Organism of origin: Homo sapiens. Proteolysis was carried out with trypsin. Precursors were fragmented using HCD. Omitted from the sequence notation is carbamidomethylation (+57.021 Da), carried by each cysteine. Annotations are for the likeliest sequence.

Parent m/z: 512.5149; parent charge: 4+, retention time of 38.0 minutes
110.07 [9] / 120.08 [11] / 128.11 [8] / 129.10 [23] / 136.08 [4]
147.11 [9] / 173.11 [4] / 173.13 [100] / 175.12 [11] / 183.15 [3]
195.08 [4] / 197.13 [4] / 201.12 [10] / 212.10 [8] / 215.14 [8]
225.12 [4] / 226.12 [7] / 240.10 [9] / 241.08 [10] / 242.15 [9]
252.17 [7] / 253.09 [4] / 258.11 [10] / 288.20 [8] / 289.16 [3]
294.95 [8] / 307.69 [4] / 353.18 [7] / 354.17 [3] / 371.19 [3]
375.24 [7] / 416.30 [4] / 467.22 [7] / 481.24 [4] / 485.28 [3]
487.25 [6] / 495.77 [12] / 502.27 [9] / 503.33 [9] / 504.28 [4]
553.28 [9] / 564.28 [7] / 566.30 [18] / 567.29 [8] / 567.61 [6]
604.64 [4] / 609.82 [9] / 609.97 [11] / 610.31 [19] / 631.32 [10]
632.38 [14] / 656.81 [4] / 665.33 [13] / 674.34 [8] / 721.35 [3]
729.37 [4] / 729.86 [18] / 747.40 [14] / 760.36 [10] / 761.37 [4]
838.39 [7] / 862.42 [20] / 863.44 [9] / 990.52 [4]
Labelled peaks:
m/z 147.11: y1 +K
m/z 416.30: y3 +LR
m/z 503.33: y4 +S
m/z 252.17: y4²⁺
m/z 632.38: y5 +E
m/z 747.40: y6 +D
m/z 862.42: y7 +D
m/z 990.52: y8 +K
m/z 495.77: y8²⁺
m/z 553.28: y9²⁺ +D
m/z 609.82: y10²⁺ +L
m/z 674.34: y11²⁺ +E
m/z 201.12: b2 +SI
m/z 129.10: y1-H2O
m/z 307.69: y5-H2O²⁺
m/z 487.25: y8-NH3²⁺
m/z 665.33: y11-H2O²⁺
m/z 729.37: y12-H2O²⁺
m/z 729.86: y12-NH3²⁺
m/z 173.13: a2
m/z 240.10: int QE-H2O
m/z 242.15: int IQ
m/z 258.11: int QE
m/z 353.18: int IQE-H2O
m/z 371.19: int IQE
Leading candidate: SIQEIQELDKDDESLRK with an M+1 precursor
ID confidence: fairly high, 90%
Modified residues: none | Formula: C85H144N24O34 | Theoretical neutral mass: 2045.0277 Da | Intensity explained: 55% | Species: Homo sapiens | Order not shown by the fragments: S1-I2, Q3-Q6, L15-R16